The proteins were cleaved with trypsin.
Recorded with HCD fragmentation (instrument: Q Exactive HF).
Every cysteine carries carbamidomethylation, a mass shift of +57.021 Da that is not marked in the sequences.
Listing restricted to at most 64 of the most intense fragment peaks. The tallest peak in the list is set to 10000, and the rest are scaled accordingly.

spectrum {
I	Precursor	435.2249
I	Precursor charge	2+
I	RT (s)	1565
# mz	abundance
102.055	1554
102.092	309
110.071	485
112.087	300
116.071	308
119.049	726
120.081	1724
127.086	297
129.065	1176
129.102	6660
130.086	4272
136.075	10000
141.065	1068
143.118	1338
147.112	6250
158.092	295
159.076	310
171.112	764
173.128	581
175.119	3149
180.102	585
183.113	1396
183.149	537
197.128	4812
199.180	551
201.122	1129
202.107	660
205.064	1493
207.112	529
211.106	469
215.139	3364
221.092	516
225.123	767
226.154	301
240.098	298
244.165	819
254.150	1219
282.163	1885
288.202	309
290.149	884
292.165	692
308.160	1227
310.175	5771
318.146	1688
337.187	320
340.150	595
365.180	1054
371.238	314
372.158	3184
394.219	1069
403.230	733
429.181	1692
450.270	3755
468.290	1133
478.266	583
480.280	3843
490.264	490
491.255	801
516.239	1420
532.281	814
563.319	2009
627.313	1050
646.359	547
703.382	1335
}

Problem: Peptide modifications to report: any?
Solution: Yep: oxidation on M3.

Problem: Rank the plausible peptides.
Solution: ELM[+15.9949]GLYK
Reliability: 98%

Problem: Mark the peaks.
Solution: 147.112: y1, 310.175: y2, 480.280: y4, 627.313: y5, 129.102: y1-H2O, 130.086: y1-NH3, 292.165: y2-H2O, 563.319: y5-CH4SO, 225.123: b2-H2O, 372.158: b3-H2O, 429.181: b4-H2O, 102.055: a1, 215.139: a2, 143.118: int. GL-CO, 171.112: int. GL, 205.064: int. M[+15.9949]G, 318.146: int. LM[+15.9949]G, 136.075: immonium Y